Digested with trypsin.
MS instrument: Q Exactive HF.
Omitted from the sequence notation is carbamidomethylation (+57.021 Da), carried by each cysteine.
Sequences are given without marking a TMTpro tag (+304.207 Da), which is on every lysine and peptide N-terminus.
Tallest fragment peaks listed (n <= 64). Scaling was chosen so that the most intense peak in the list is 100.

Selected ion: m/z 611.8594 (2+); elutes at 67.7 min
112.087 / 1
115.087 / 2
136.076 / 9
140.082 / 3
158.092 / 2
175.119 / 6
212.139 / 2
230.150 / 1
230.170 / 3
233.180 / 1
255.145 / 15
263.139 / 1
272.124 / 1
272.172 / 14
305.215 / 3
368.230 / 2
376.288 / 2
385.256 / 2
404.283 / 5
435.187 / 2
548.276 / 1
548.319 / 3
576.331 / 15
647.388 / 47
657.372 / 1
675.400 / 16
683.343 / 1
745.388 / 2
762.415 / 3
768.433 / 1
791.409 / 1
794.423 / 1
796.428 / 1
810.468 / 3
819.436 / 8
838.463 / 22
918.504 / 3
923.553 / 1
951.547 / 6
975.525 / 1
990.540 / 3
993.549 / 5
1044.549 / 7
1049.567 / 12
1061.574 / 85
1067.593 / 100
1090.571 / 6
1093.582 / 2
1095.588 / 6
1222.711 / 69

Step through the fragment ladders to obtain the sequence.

The neutral mass is 1221.704 Da for the 2+ precursor at m/z 611.8594.

y fragments, read from the C-terminus, starting with one water and one proton (19.018):
y1 175.119: +156.101 = R
y2 272.172: +97.053 = P
y3 385.256: +113.084 = L/I
y4 548.319: +163.063 = Y
y5 647.388: +99.069 = V
y6 762.415: +115.027 = D
y7 819.436: +57.021 = G
End of the y ladder to MH+: 403.28 = V with the terminal +304.21

b series read N-terminus first; origin at a proton (1.007):
b1 404.283: +403.276 = V with the terminal +304.21
b3 576.331: +172.048 = a gap that fits D + G (order open)
b4 675.400: +99.069 = V
b5 838.463: +163.063 = Y
b6 951.547: +113.084 = L/I
From the last b ion to the whole peptide (MH+ - H2O): 253.15 = a gap that fits P + R (order open)

Match: VGDVYIPR, calculated mass 1221.704 Da. These steps cannot tell L from I.

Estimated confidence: high, 99%
Assigned peaks: 1222.71 is p, 647.39 is y5, 838.46 is b5, 675.40 is b4, 576.33 is b3, 255.15 is y2-17, 272.17 is y2, 136.08 is imm Y, 819.44 is y7, 175.12 is y1, 951.55 is b6, 404.28 is b1, 810.47 is a5, 548.32 is y4, 762.42 is y6, 305.22 is intact tag, 385.26 is y3, 376.29 is a1, 435.19 is internal GDVY, 368.23 is y3-17, 745.39 is y6-17, 158.09 is y1-17, 112.09 is imm R-17, 923.55 is a6, 272.12 is internal GDV